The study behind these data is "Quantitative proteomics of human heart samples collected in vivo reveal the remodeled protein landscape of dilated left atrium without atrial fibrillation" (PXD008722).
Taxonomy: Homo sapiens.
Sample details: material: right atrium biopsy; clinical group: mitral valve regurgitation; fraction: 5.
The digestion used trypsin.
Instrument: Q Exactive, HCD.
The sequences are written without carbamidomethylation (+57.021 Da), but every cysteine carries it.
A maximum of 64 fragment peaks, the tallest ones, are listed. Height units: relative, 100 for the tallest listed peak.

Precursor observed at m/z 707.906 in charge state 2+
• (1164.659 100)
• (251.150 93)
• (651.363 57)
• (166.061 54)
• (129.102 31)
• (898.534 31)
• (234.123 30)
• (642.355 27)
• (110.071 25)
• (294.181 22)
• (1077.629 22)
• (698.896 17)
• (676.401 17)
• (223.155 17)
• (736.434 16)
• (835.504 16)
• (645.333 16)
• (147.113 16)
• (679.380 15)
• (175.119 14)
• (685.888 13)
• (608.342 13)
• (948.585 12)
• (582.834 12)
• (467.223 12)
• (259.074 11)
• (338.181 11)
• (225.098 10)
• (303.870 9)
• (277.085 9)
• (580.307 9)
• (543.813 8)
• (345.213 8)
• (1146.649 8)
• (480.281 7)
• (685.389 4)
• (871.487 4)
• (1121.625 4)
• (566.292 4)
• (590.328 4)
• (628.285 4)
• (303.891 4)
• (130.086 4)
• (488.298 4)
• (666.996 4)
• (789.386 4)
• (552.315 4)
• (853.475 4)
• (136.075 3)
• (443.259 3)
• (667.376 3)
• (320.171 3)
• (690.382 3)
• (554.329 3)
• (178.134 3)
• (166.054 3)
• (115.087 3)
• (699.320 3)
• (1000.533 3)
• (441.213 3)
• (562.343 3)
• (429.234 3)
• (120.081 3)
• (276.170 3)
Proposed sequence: IHSEIVKQSVFK
Estimated confidence: 0.99
Calculated monoisotopic mass: 1413.7980 Da
Matched intensity: 68%
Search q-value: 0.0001
Source protein: Glycogen phosphorylase, brain form (PYGB, P11216)
Residues: 459-470
Species: Homo sapiens
Measured neutral mass: 1413.797 Da
Stretches of unproven order: S9-V10
Annotation: y10 (1164.659), b2 (251.150), y11^2+ (651.363), y1-H2O (129.102), y11-H2O^2+ (642.355), immonium H (110.071), y2 (294.181), y9 (1077.629), parent-H2O^2+ (698.896), a2 (223.155), y6 (736.434), y7 (835.504), y1 (147.113), b6 (679.380), y5 (608.342), y8 (948.585), y10^2+ (582.834), b4 (467.223), b3 (338.181), int HS (225.098), b5 (580.307), y10-H2O (1146.649), y4 (480.281), b10 (1121.625), y5-H2O (590.328), y1-NH3 (130.086), b10-H2O^2+ (552.315), int VKQS (443.259), b3-H2O (320.171), int SEIV (429.234), immonium F (120.081), y2-H2O (276.170)